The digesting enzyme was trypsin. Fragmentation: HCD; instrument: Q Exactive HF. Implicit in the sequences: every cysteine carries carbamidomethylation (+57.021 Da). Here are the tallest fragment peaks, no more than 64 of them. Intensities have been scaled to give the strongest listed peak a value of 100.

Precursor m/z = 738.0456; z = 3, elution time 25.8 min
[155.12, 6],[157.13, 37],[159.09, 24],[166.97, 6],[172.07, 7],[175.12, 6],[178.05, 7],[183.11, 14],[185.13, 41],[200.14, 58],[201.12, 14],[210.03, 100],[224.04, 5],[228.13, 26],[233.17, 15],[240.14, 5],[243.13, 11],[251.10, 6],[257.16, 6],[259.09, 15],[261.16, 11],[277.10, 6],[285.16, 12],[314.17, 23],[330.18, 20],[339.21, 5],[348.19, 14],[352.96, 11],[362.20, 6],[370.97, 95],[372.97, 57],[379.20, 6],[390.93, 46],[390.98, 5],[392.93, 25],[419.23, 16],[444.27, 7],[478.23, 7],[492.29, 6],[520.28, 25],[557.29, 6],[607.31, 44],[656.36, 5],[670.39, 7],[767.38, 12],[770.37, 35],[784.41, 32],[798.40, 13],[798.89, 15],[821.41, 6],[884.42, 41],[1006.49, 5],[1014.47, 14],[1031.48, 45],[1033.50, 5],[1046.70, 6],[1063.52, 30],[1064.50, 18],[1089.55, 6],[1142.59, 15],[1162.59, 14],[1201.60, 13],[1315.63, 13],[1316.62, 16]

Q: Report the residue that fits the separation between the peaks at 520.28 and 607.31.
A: The two peaks differ by 87.03; this matches serine (S), residue mass 87.03.

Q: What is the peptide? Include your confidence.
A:
- NIKWNQINGLFNYSTGSQK, 99%

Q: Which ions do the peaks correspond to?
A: 362.20: y3, 419.23: y4, 520.28: y5, 607.31: y6, 770.37: y7, 884.42: y8, 1031.48: y9, 1201.60: y11, 1315.63: y12, 228.13: b2, 656.36: b5, 784.41: b6, 1033.50: b18++, 257.16: y2-H2O, 1014.47: y9-NH3, 339.21: b3-NH3, 767.38: b6-NH3, 200.14: a2, 285.16: int. ING, 159.09: immonium W, 1316.62: y12 13C

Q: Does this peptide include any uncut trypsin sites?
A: 1 left uncut: after K3.